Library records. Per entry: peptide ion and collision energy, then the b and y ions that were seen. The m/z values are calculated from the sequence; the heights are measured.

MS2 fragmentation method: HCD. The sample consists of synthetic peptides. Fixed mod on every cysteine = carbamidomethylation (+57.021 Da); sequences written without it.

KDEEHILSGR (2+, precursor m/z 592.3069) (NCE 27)
175.119; 0.070 "y1"
232.140; 0.080 "y2"
244.129; 0.200 "b2"
319.172; 0.320 "y3"
341.703; 0.080 "y6^2"
373.172; 0.130 "b3"
406.225; 0.020 "y7^2"
432.257; 0.550 "y4"
470.746; 0.250 "y8^2"
502.214; 0.170 "b4"
528.259; 1.000 "y9^2"
545.341; 0.430 "y5"
639.273; 0.280 "b5"
682.399; 0.650 "y6"
752.357; 0.330 "b6"
811.442; 0.270 "y7"
865.441; 0.160 "b7"
940.485; 0.450 "y8"
952.473; 0.040 "b8"
1009.495; 0.030 "b9"
1055.512; 0.560 "y9"

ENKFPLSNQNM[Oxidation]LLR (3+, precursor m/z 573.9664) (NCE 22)
175.119; 0.530 "y1"
244.093; 0.080 "b2"
274.665; 0.040 "y4^2"
288.203; 0.310 "y2"
308.658; 0.100 "b5^2"
331.686; 0.180 "y5^2"
365.200; 0.080 "b6^2"
372.188; 0.100 "b3"
395.716; 0.360 "y6^2"
401.287; 0.350 "y3"
408.716; 0.040 "b7^2"
452.737; 0.610 "y7^2"
465.738; 0.100 "b8^2"
496.253; 0.610 "y8^2"
519.256; 0.310 "b4"
529.767; 0.170 "b9^2"
548.323; 0.350 "y4"
552.795; 0.090 "y9^2"
586.788; 0.040 "b10^2"
601.322; 1.000 "y10^2"
616.309; 0.050 "b5"
660.306; 0.050 "b11^2"
662.365; 0.780 "y5"
674.856; 0.230 "y11^2"
716.848; 0.030 "b12^2"
729.393; 0.110 "b6"
738.903; 0.200 "y12^2"
773.390; 0.110 "b13^2"
790.424; 0.240 "y6"
795.925; 0.060 "y13^2"
816.425; 0.070 "b7"
904.467; 0.130 "y7"
930.468; 0.040 "b8"
991.499; 0.160 "y8"
1058.526; 0.010 "b9"

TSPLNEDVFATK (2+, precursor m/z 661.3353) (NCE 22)
189.087; 0.040 "b2"
567.295; 1.000 "y10^2"
610.812; 0.030 "y11^2"
680.361; 0.010 "y6"
809.404; 0.010 "y7"
923.447; 0.040 "y8"
1133.584; 0.040 "y10"

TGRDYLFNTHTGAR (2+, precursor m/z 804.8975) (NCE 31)
175.119; 1.000 "y1"
303.178; 0.150 "y3"
315.178; 0.400 "b3"
404.225; 0.210 "y4"
430.204; 0.640 "b4"
541.284; 0.340 "y5"
642.332; 0.380 "y6"
653.812; 0.440 "b11^2"
682.323; 0.280 "b12^2"
706.352; 0.200 "b6"
717.842; 0.410 "b13^2"
756.375; 0.290 "y7"
903.443; 0.550 "y8"
1016.527; 0.390 "y9"
1068.511; 0.210 "b9"
1179.591; 0.500 "y10"
1205.570; 0.180 "b10"
1294.617; 0.600 "y11"
1434.676; 0.260 "b13"